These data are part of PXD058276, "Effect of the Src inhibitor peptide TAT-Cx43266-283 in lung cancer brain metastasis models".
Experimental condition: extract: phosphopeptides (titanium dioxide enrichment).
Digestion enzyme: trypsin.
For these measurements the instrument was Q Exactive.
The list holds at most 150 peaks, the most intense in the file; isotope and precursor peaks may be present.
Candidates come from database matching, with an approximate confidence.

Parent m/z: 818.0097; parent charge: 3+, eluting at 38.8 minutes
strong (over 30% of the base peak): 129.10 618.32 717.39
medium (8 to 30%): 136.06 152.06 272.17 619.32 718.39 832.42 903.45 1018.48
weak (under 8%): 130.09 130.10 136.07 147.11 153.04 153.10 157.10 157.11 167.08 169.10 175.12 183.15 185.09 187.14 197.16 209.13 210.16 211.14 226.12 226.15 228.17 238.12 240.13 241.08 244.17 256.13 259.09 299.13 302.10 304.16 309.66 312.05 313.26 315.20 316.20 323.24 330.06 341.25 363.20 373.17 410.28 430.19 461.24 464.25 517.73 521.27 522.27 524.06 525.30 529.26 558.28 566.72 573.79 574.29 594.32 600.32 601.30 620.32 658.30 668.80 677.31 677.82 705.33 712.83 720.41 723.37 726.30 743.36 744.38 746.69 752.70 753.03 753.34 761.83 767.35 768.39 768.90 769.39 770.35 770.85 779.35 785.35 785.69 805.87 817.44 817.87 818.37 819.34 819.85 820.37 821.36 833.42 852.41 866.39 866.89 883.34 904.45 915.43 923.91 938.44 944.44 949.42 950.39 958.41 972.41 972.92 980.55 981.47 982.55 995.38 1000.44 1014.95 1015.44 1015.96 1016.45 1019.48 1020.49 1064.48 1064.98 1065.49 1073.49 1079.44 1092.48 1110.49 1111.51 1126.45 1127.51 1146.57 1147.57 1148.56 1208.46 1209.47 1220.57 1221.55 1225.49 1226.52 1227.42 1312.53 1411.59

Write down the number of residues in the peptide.
It has 21 residues.

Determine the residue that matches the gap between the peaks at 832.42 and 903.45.
Gap 71.03: alanine (A), residue mass 71.04.

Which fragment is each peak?
y1 175.12
y3 363.20
y4 464.25
y5 521.27
y6 618.32
y6^2+ 309.66
y7 717.39
y8 832.42
y9 903.45
y10 1018.48
y11 1146.57
y11^2+ 573.79
b2 228.17
b3 341.25
y1-H2O 157.11
y6-NH3 601.30
y16-H3PO4^2+ 866.39
y17-H3PO4^2+ 923.91
b2-H2O 210.16
b2-NH3 211.14
b3-H2O 323.24
b4-H3PO4 410.28
b5-H3PO4 525.30
b8-H3PO4 950.39
b10-H3PO4 1208.46
b12-H3PO4^2+ 726.30
a3 313.26
precursor-H3PO4^3+ 785.35
internal PGT-H2O 238.12
internal EE-H2O 241.08
internal PGT 256.13
internal EE 259.09
internal DAD 302.10
internal EKD 373.17
y5 iso1 522.27
y11^2+ iso1 574.29
y6 iso1 619.32
y7 iso1 718.39
precursor-H3PO4^3+ iso1 785.69
y8 iso1 833.42
y16-H3PO4^2+ iso1 866.89
y9 iso1 904.45
y10 iso1 1019.48
y10 iso2 1020.49
y11 iso1 1147.57
b10-H3PO4 iso1 1209.47

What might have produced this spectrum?
KVLS[+79.9663]DS[+79.9663]EEEEKDADVPGTSTR
Confidence: 99%

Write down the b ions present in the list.
b2 and b3.

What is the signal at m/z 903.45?
The ion y9 accounts for m/z 903.45: the last 9 residues (ADVPGTSTR), charge 1+.

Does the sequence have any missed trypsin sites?
Missed after K1 and K11; count 2.

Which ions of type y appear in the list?
y1, y3, y4, y5, y6, y7, y8, y9, y10 and y11.